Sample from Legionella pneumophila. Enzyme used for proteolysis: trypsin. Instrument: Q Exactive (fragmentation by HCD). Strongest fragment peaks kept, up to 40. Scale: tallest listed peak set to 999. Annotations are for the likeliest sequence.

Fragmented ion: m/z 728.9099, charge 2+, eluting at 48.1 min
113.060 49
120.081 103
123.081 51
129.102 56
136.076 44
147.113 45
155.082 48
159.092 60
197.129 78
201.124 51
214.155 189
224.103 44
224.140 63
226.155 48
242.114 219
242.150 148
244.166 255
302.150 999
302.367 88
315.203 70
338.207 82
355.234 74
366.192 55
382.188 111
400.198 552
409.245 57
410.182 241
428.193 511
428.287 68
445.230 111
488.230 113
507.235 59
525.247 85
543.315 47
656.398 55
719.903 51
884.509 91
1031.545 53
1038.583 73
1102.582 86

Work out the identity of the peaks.
147.113 y1 +K, 244.166 y2 +P, 315.203 y3 +A, 428.287 y4 +L, 543.315 y5 +D, 656.398 y6 +L, 884.509 y8 +DL, 1031.545 y9 +M[Oxidation], 1102.582 y10 +A, 242.150 b2 +QL, 355.234 b3 +I, 129.102 y1-18, 226.155 y2-18, 1038.583 y10-64, 224.140 b2-18, 338.207 b3-17, 409.245 b4-17, 214.155 a2, 719.903 precursor-18^2+

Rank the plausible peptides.
QLIAM[Oxidation]DLLDLAPK
Estimated probability: 0.99
Alternative assignments: none found